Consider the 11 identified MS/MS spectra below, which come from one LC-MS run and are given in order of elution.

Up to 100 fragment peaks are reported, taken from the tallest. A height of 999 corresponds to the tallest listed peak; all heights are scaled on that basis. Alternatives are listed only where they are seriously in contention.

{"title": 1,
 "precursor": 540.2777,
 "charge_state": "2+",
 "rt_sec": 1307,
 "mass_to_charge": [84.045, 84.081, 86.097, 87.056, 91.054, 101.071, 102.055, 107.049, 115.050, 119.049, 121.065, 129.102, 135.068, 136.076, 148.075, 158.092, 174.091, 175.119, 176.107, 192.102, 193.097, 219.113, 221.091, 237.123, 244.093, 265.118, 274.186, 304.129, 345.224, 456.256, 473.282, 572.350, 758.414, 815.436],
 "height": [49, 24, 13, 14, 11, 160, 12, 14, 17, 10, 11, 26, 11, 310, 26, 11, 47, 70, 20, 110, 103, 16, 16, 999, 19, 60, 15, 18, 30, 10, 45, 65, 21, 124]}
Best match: TYGGEVQAVR [0.99]
Elemental formula: C46H74N14O16
Backbone bonds with an ion: 7 of 9
Source protein: Uncharacterized protein (BG04_2999, A0A0B6ARA6)
Assignments: 175.119: y1; 274.186: y2; 345.224: y3; 473.282: y4; 572.350: y5; 758.414: y7; 815.436: y8; 265.118: b2; 158.092: y1-17; 456.256: y4-17; 304.129: b3-18; 237.123: a2; 87.056: int. GG-28; 115.050: int. GG; 193.097: int. YG-28; 221.091: int. YG; 244.093: int. GGE; 84.045: imm(E-18); 101.071: imm(Q); 102.055: imm(E); 136.076: imm(Y)

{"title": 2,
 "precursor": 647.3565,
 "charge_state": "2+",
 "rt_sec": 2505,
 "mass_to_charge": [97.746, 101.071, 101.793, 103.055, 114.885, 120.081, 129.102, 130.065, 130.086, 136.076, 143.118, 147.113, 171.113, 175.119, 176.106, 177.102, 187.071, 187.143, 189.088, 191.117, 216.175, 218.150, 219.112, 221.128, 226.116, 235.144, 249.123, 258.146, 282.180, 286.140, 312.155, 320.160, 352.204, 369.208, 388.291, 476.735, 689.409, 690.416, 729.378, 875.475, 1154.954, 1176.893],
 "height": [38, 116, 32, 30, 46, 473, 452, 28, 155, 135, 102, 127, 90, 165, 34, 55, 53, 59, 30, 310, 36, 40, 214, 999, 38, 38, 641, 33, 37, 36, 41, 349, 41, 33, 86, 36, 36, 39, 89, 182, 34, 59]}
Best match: TFAVGEVSDKLK [0.99]
Elemental formula: C58H96N14O19
Backbone bonds with an ion: 5 of 11
Source protein: Xaa-Pro aminopeptidase (BG04_1390, A0A0B6AHX6)
Assignments: 147.113: y1; 388.291: y3; 875.475: y8; 249.123: b2; 320.160: b3; 129.102: y1-18; 130.086: y1-17; 221.128: a2; 143.118: int. AV-28; 171.113: int. AV; 187.071: int. GE; 191.117: int. FA-28; 219.112: int. FA; 286.140: int. VGE; 120.081: imm(F)

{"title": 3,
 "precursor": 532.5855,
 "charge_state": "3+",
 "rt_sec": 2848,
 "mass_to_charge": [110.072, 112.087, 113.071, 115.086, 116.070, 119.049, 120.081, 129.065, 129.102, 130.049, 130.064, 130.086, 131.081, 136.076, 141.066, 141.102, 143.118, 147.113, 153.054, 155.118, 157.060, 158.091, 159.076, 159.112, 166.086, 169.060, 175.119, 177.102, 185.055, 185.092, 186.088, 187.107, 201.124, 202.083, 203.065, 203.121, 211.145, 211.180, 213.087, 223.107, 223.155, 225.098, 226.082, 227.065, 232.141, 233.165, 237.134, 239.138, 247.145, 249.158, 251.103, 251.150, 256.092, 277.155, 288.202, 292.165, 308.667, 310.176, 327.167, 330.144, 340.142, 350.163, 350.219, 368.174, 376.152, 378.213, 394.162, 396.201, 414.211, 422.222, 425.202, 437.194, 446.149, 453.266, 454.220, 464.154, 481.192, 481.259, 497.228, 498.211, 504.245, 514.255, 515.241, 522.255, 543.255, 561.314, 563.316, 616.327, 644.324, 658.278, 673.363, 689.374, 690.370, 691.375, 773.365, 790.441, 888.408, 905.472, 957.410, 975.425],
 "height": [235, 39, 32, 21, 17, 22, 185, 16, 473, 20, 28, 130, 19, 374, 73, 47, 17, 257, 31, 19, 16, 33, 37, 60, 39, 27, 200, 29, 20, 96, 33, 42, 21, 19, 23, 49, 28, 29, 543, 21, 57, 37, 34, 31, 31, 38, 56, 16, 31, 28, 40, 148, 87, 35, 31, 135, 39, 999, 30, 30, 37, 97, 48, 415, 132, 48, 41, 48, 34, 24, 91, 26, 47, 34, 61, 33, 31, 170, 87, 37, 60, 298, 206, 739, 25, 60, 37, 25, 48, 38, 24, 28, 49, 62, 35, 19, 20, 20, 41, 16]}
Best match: MVHLYEDSVPDYK [0.99]
Elemental formula: C72H106N16O23S
Backbone bonds with an ion: 9 of 12
Source protein: Kinase-associated lipoprotein B (kapB, A0A0B6AEX7)
Assignments: 147.113: y1; 310.176: y2; 425.202: y3; 522.255: y4; 368.174: b3; 481.259: b4; 644.324: b5; 773.365: b6; 975.425: b8; 129.102: y1-18; 130.086: y1-17; 292.165: y2-18; 504.245: y4-18; 350.163: b3-18; 957.410: b8-18; 203.121: a2; 453.266: a4; 616.327: a5; 159.112: int. SV-28; 185.055: int. DS-18; 185.092: int. PD-28; 187.107: int. SV; 203.065: int. DS; 213.087: int. PD; 223.155: int. HL-28; 237.134: int. VH; 249.158: int. LY-28; 251.150: int. HL; 277.155: int. LY; 350.219: int. VHL; 376.152: int. PDY; 414.211: int. HLY; 543.255: int. HLYE; 110.072: imm(H); 136.076: imm(Y)

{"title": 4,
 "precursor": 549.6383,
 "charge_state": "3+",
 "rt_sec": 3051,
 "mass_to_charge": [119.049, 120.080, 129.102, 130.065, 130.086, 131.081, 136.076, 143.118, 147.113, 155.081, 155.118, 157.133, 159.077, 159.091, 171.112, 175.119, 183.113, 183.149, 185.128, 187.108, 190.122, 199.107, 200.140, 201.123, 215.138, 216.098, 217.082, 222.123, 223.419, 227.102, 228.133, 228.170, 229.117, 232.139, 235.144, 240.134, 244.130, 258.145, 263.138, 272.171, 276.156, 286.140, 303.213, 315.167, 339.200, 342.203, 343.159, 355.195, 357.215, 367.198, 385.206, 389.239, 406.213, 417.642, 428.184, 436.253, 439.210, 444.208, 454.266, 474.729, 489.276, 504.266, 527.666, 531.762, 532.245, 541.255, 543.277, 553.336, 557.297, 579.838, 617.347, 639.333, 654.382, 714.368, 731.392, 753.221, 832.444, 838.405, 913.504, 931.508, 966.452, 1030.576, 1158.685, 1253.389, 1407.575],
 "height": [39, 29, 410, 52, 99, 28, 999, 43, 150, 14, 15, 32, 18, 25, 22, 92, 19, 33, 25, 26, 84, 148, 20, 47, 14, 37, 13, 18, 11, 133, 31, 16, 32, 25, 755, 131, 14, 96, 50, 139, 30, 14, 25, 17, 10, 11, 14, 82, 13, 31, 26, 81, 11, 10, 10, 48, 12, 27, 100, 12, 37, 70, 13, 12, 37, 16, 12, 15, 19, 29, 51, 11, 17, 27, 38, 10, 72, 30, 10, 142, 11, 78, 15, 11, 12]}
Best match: YVPEKVVTNLDLEK [0.99]
Elemental formula: C75H123N17O24
Backbone bonds with an ion: 10 of 13
Source protein: Beta-ketoacyl-[acyl-carrier-protein] synthase III (fabH, A0A0B6AMK1)
Assignments: 147.113: y1; 276.156: y2; 389.239: y3; 504.266: y4; 617.347: y5; 731.392: y6; 832.444: y7; 931.508: y8; 579.838: y10^2; 263.138: b2; 129.102: y1-18; 130.086: y1-17; 258.145: y2-18; 714.368: y6-17; 913.504: y8-18; 235.144: a2; 183.113: int. VT-18; 199.107: int. PE-28; 200.140: int. NL-28; 201.123: int. VT; 216.098: int. TN; 227.102: int. PE; 228.133: int. NL; 228.170: int. KV; 229.117: int. LD; 315.167: int. VTN; 339.200: int. EKV-18; 342.203: int. LDL; 343.159: int. NLD; 355.195: int. PEK; 357.215: int. EKV; 444.208: int. TNLD; 454.266: int. VPEK; 553.336: int. PEKVV; 654.382: int. PEKVVT; 136.076: imm(Y)

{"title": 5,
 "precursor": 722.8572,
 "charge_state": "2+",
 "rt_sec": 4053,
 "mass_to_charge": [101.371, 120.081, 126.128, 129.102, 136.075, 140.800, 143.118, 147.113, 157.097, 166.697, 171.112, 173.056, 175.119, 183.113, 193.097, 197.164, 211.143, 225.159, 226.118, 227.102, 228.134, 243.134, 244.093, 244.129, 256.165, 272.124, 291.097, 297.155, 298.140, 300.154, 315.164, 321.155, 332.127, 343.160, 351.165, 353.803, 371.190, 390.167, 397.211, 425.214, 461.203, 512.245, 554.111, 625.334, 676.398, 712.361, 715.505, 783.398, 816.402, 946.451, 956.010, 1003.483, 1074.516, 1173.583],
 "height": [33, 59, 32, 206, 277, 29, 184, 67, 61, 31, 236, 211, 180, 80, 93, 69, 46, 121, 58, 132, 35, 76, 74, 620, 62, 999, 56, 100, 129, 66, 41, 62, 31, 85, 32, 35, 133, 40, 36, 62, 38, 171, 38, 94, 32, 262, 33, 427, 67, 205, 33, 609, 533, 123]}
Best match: DGVVAGYASLSSYR [0.99]
Elemental formula: C63H97N17O22
Backbone bonds with an ion: 10 of 13
Source protein: Acetyltransferase domain protein (BG04_4990, A0A0B6AEK8)
Assignments: 175.119: y1; 425.214: y3; 512.245: y4; 625.334: y5; 712.361: y6; 783.398: y7; 1003.483: y9; 1074.516: y10; 1173.583: y11; 173.056: b2; 272.124: b3; 371.190: b4; 321.155: y2-17; 244.129: a3; 129.102: int. GV-28; 143.118: int. VA-28; 157.097: int. GV; 171.112: int. VA; 228.134: int. VAG; 256.165: int. GVV; 136.075: imm(Y)

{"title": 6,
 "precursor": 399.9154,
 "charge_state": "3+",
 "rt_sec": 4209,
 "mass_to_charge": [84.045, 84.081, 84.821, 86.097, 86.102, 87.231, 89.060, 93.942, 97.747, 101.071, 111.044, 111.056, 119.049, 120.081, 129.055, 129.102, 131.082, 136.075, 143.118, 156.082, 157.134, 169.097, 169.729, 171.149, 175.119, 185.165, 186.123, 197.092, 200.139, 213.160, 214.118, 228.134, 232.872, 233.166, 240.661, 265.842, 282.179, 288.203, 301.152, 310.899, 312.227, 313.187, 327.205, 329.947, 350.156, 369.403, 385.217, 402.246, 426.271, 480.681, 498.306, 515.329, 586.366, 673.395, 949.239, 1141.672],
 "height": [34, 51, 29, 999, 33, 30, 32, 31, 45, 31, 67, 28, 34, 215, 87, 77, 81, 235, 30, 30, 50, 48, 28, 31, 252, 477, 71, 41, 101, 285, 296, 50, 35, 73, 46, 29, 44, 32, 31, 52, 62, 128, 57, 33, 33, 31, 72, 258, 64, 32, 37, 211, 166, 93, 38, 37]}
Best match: VIVNVSALNIR [0.99]
Elemental formula: C53H96N16O15
Backbone bonds with an ion: 9 of 10
Source protein: Uncharacterized protein (BG04_437, A0A0B6AEG4)
Assignments: 175.119: y1; 288.203: y2; 402.246: y3; 515.329: y4; 586.366: y5; 673.395: y6; 213.160: b2; 312.227: b3; 426.271: b4; 385.217: y3-17; 498.306: y4-17; 185.165: a2; 186.123: int. VN-28; 200.139: int. LN-28; 214.118: int. VN; 228.134: int. LN; 301.152: int. NVS; 313.187: int. VNV; 327.205: int. IVN; 86.097: imm(L/I)

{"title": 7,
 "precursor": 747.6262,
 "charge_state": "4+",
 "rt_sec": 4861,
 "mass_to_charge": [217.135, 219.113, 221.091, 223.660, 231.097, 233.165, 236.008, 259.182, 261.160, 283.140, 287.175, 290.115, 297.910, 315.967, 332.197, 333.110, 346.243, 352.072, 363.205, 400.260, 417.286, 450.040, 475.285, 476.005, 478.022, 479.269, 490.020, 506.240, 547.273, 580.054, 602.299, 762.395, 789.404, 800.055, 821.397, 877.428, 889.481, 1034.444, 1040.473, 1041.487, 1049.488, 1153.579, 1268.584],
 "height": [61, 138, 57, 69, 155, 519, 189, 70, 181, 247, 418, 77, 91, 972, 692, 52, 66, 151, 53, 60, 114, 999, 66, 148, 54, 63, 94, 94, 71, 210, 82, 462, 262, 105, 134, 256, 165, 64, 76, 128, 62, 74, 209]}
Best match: IAFIFPGQGSQTVGMGKDLYDGTEEAKK [0.90]
Elemental formula: C133H207N33O43S
Backbone bonds with an ion: 9 of 27
Source protein: Malonyl CoA-acyl carrier protein transacylase (fabD, A0A0B6AIH1)
Assignments: 346.243: y3; 475.285: y4; 762.395: y7; 877.428: y8; 1040.473: y9; 1153.579: y10; 1268.584: y11; 821.397: y15^2; 332.197: b3; 283.140: int. PGQ

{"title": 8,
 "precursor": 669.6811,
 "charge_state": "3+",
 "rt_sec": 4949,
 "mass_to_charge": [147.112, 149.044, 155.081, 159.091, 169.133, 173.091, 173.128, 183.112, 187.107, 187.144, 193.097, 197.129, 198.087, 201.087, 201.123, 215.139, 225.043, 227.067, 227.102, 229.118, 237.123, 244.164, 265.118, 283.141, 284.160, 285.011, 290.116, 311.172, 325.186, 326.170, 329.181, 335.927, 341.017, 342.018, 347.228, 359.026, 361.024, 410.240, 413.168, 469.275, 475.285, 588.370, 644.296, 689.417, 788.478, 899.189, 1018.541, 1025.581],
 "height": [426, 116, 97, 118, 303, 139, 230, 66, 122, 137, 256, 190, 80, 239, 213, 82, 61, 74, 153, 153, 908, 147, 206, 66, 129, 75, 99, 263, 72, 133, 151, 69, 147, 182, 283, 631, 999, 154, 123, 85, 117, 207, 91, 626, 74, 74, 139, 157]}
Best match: TYSPVGGVVEDDVTLQSIK [0.90]
Elemental formula: C88H143N21O32
Backbone bonds with an ion: 8 of 18
Source protein: DNA-directed RNA polymerase subunit beta (rpoB, A0A0B6AKT8)
Assignments: 147.112: y1; 347.228: y3; 475.285: y4; 588.370: y5; 689.417: y6; 788.478: y7; 1018.541: y9; 265.118: b2; 644.296: b7-18; 237.123: a2; 284.160: int. SPV; 311.172: int. PVGG; 329.181: int. LQS; 410.240: int. PVGGV

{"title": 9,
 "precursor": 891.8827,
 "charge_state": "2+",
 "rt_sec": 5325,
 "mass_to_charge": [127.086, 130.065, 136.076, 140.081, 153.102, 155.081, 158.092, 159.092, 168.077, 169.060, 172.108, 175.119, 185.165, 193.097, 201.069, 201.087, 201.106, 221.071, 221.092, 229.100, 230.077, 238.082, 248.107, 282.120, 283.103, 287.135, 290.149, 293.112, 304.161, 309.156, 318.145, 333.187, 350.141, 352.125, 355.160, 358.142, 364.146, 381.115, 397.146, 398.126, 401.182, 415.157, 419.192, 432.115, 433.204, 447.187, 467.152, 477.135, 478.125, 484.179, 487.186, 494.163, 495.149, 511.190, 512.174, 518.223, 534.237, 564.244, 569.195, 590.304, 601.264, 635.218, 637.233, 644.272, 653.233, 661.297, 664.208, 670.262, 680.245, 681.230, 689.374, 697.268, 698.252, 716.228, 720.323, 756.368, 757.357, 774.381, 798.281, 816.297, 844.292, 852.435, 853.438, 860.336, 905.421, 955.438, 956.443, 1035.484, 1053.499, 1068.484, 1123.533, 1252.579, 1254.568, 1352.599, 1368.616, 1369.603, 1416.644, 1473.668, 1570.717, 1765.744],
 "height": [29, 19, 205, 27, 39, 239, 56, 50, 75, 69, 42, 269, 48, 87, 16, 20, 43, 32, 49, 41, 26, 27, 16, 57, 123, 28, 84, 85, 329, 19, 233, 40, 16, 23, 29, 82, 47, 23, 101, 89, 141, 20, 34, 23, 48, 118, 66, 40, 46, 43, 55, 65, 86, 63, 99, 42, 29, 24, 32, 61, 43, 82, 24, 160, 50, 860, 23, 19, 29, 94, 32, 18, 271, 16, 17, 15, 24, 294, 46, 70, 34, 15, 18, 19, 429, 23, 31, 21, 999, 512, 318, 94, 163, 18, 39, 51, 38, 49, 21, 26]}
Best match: QGNDNWYMLPMEER [0.99]
Elemental formula: C76H111N21O25S2
Backbone bonds with an ion: 10 of 13
Source protein: Coproheme decarboxylase (chdC, A0A0B6A7I7)
Assignments: 175.119: y1; 304.161: y2; 433.204: y3; 564.244: y4; 661.297: y5; 774.381: y6; 905.421: y7; 1068.484: y8; 1254.568: y9; 1368.616: y10; 415.157: b4; 287.135: y2-17; 644.272: y5-17; 756.368: y6-18; 757.357: y6-17; 168.077: b2-18; 169.060: b2-17; 282.120: b3-18; 283.103: b3-17; 397.146: b4-18; 398.126: b4-17; 511.190: b5-18; 512.174: b5-17; 697.268: b6-18; 698.252: b6-17; 860.336: b7-18; 158.092: a2; 201.106: int. PM-28; 229.100: int. PM; 230.077: int. ND; 358.142: int. PME; 487.186: int. PMEE; 136.076: imm(Y); 159.092: imm(W)

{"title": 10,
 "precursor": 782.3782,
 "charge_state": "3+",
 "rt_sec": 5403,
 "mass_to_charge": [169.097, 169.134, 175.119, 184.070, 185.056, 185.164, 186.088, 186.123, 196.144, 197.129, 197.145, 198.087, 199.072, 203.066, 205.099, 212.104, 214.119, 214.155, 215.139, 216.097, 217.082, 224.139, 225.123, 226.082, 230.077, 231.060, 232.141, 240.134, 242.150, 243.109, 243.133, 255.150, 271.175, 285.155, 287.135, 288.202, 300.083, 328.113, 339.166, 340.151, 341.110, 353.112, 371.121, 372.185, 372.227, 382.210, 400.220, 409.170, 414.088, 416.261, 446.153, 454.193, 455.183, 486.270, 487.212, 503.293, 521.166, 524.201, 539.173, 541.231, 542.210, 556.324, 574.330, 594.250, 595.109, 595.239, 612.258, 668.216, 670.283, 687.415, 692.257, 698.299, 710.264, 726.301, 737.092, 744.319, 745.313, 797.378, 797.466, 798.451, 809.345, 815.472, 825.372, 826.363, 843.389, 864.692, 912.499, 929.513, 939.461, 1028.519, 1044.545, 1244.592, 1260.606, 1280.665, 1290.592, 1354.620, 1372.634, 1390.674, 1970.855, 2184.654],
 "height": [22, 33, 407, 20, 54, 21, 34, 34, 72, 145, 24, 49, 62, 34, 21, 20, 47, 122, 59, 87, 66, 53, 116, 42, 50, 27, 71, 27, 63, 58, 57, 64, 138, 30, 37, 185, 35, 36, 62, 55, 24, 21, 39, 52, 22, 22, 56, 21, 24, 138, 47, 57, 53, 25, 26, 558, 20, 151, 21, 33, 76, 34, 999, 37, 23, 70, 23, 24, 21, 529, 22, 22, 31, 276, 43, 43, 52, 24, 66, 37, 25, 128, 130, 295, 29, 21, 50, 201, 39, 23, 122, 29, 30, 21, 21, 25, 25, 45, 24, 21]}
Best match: QLDDSANVLEDTDNQIASQIR [0.99]
Elemental formula: C95H157N29O40
Backbone bonds with an ion: 13 of 20
Source protein: ESAT-6-like protein (BG04_2638, A0A0B6AIU9)
Assignments: 175.119: y1; 288.202: y2; 416.261: y3; 503.293: y4; 574.330: y5; 687.415: y6; 815.472: y7; 929.513: y8; 1044.545: y9; 1260.606: y11; 242.150: b2; 744.319: b7; 843.389: b8; 271.175: y2-17; 486.270: y4-17; 556.324: y5-18; 797.466: y7-18; 798.451: y7-17; 1372.634: y12-17; 224.139: b2-18; 225.123: b2-17; 339.166: b3-18; 340.151: b3-17; 454.193: b4-18; 542.210: b5-17; 612.258: b6-18; 726.301: b7-18; 825.372: b8-18; 826.363: b8-17; 214.155: a2; 185.056: int. DS-18; 186.088: int. AN; 186.123: int. NV-28; 198.087: int. SQ-18; 199.072: int. DT-18; 203.066: int. DS; 214.119: int. NV; 215.139: int. LE-28; 216.097: int. SQ; 217.082: int. DT; 230.077: int. DN; 231.060: int. DD; 243.109: int. NQ; 243.133: int. LE; 285.155: int. ANV; 287.135: int. ASQ; 372.185: int. SANV; 400.220: int. QIAS; 446.153: int. DTDN

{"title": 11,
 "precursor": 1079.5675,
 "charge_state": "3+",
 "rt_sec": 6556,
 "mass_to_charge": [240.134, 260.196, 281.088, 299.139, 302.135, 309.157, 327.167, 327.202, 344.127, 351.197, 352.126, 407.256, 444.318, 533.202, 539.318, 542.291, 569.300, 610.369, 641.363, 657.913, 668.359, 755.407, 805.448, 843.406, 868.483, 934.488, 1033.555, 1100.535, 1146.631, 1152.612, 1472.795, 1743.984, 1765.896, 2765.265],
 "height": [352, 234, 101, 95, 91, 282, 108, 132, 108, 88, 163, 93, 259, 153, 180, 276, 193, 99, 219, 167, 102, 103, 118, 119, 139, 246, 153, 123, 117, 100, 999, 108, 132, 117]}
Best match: KGGGEIVNLLGNGSAYYAPAASLVEMTEAILK [0.90]
Elemental formula: C144H234N36O46S
Backbone bonds with an ion: 11 of 31
Source protein: Malate dehydrogenase (mdh, A0A0B6AL51)
Assignments: 260.196: y2; 444.318: y4; 805.448: y7; 934.488: y8; 1033.555: y9; 1146.631: y10; 1472.795: y14; 542.291: b6; 641.363: b7; 755.407: b8; 868.483: b9; 240.134: int. APA; 302.135: int. TEA; 327.167: int. PAAS; 327.202: int. IVN; 539.318: int. PAASLV

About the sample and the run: Material from Priestia megaterium NBRC 15308 = ATCC 14581 was analysed. The study examines the expression of two isoleucyl-tRNA synthetase genes (ileS1, constitutive; ileS2, stress-induced and conferring mupirocin resistance) in Priestia megaterium. Cells were grown under control conditions and with mupirocin, and their proteomes were analysed. Recorded for this sample: strain: NBRC 15308 (ATCC 14581). The protein sample was treated with trypsin for digestion. The peptides were measured on Q Exactive.